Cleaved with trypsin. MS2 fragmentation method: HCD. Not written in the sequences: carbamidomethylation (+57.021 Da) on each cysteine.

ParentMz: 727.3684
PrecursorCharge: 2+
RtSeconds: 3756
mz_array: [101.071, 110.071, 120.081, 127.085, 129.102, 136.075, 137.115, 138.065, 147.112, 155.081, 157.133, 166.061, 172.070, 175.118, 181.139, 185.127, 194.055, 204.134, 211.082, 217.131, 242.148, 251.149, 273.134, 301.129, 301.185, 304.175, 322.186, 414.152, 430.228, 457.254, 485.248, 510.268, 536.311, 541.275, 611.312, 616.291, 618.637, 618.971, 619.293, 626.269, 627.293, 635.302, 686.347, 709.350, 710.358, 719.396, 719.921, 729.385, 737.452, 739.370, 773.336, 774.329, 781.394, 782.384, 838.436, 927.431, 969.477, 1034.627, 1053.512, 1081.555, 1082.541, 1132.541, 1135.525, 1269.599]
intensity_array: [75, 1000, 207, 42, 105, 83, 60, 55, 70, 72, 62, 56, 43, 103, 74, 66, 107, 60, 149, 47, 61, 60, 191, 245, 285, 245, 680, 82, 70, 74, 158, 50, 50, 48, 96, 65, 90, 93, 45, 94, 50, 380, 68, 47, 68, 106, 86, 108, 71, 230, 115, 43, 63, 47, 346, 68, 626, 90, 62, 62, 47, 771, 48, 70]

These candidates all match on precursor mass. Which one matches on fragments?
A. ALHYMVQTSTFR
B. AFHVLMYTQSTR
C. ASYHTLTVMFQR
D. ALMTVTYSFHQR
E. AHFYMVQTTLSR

Final answer: A, ALHYMVQTSTFR.

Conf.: 0.90
Fragment matches: 101.071: Q immonium, 110.071: H immonium, 120.081: F immonium, 136.075: Y immonium, 157.133: a2+, 175.118: y1+, 185.127: b2+, 251.149: internal LH, 273.134: internal HY-CO, 301.129: internal HY, 304.175: b3-H2O+, 322.186: b3+, 457.254: a4+, 485.248: b4+, 510.268: y4+, 611.312: y5+, 616.291: b5+, 635.302: y10++, 739.370: y6+, 838.436: y7+, 927.431: b8-NH3+, 969.477: y8+, 1132.541: b10+, 1269.599: y10+